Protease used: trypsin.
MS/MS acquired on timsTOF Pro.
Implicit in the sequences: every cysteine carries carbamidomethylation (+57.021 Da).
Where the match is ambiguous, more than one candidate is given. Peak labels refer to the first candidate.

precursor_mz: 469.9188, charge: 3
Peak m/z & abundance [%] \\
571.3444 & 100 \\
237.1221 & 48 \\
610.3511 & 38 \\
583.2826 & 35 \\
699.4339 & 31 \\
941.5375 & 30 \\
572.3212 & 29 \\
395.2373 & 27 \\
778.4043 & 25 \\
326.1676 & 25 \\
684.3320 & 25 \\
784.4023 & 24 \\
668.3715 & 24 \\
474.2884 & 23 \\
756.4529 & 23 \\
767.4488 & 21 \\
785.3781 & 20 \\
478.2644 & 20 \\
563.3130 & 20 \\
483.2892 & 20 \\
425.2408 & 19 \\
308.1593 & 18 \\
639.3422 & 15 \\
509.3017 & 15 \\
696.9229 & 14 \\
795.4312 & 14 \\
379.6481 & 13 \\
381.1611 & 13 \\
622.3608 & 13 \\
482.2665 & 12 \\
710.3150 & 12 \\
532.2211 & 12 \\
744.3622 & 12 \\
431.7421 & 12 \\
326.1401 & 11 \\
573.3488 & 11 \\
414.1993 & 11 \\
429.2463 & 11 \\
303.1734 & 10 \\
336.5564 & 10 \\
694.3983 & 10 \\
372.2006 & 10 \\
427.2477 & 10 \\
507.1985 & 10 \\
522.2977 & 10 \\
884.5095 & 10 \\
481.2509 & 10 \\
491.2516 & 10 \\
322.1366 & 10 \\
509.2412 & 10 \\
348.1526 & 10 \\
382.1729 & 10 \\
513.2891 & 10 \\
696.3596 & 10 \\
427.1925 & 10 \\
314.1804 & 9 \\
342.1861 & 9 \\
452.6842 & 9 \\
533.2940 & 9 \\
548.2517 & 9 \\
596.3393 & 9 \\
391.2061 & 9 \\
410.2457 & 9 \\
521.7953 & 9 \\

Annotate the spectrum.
{"y4": 474.2884, "y5 +P": 571.3444, "y6 +K": 699.4339, "y7 +G": 756.4529, "y8 +Q": 884.5095, "y9 +G": 941.5375, "y10(2+) +T": 521.7953, "y11(2+) +T": 572.3212, "y10-NH3(2+)": 513.2891, "y11-H2O(2+)": 563.3130, "b3-H2O": 348.1526, "a2": 237.1221, "internal QGK": 314.1804, "internal PDL": 326.1676, "y10(2+) isotope": 522.2977}

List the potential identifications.
TYTTGQGKPDLVK (confidence 99%)

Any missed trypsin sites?
Count: 0.

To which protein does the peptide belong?
Serotransferrin (tfa, A0A6P6R1R1, Carassius auratus), residues 650 to 662; the same sequence is also encoded elsewhere (other genes: 1).

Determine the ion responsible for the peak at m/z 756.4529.
At m/z 756.4529: y7, corresponding to the last 7 residues (GKPDLVK), charge 1+.

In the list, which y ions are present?
y4, y5, y6, y7, y8, y9, y10 and y11.